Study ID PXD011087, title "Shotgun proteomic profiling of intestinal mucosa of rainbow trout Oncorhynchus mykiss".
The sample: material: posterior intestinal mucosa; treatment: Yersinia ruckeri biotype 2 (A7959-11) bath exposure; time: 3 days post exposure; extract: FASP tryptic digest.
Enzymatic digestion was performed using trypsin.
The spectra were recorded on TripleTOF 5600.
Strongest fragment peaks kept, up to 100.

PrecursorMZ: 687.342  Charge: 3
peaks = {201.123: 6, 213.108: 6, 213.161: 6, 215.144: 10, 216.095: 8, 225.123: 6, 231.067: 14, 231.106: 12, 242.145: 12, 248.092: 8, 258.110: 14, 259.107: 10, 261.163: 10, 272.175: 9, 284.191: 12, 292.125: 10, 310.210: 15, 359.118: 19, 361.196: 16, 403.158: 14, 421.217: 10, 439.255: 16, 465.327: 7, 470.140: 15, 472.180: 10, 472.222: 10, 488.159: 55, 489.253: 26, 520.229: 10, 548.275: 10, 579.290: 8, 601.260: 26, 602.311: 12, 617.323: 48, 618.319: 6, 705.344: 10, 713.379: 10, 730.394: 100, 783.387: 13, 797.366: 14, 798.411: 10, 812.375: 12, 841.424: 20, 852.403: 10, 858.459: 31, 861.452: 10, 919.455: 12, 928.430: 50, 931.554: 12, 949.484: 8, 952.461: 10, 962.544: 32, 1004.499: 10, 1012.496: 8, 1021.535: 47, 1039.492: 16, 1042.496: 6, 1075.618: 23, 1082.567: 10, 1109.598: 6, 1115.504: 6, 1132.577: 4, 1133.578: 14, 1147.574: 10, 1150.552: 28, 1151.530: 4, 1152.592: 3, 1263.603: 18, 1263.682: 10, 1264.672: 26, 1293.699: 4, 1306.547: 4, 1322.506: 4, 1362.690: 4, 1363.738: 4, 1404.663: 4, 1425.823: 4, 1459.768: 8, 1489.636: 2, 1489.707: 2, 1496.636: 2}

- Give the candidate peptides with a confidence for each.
  DDQEIPVIEYQLQQWR (confidence 99%)

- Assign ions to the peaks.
  292.13 is internal-YQ, 310.21 is internal-IPV, 359.12 is b3, 361.20 is y2, 421.22 is y6-17^2, 439.26 is internal-EIPV, 472.22 is y3-17, 488.16 is b4, 489.25 is y3, 602.31 is internal-PVIEY, 617.32 is y4, 713.38 is y5-17, 730.39 is y5, 797.37 is b7, 841.42 is y6-17, 858.46 is y6, 1004.50 is y7-17, 1021.54 is y7, 1039.49 is b9, 1150.55 is y8, 1362.69 is y10, 1459.77 is y11

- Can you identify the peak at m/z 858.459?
  It is y6 at m/z 858.459: the last 6 residues (QLQQWR), charge 1+.

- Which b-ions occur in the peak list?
  b3, b4, b7 and b9.

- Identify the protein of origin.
  Acyl-coenzyme A oxidase (acox3, A0A8C7VDA5), residues 355 to 370.

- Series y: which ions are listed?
  y2, y3, y4, y5, y6, y7, y8, y10 and y11.